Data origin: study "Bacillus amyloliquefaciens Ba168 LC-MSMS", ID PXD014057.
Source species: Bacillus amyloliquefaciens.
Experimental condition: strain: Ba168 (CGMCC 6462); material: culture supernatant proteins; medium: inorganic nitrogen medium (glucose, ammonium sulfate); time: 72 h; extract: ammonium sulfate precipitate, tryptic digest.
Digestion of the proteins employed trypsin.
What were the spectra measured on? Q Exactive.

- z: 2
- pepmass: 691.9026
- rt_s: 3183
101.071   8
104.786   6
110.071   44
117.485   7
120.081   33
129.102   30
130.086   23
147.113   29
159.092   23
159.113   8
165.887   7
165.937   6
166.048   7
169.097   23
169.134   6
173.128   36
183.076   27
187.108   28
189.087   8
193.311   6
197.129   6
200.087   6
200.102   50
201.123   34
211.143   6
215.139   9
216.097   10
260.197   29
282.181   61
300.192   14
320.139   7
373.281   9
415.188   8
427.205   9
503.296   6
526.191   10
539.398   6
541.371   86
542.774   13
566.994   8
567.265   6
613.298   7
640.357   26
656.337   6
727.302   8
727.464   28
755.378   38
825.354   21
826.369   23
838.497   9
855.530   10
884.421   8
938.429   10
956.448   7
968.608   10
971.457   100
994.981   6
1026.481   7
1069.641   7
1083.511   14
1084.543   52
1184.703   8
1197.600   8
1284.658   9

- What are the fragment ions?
  - 101.071: imm(Q)
- 129.102: y1-H2O
- 130.086: y1-NH3
- 147.113: y1
- 183.076: b2-NH3
- 200.102: b2
- 260.197: y2
- 282.181: internal PAI
- 373.281: y3
- 415.188: b4
- 541.371: y5
- 656.337: b6
- 727.464: y7
- 838.497: y8-NH3
- 855.530: y8
- 968.608: y9

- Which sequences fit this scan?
  AQNTLQSVPAILK
Chance of being right: 0.99

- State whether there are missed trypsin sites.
  There are none.

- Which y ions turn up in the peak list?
  y1, y2, y3, y5, y7, y8 and y9.

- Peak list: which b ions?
  b2, b4 and b6.

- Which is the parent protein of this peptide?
  Glycerol phosphate lipoteichoic acid synthase (BKP66_18270, A0AAP7N4S3), residues 321 to 333; it is shared, with other genes numbering 1.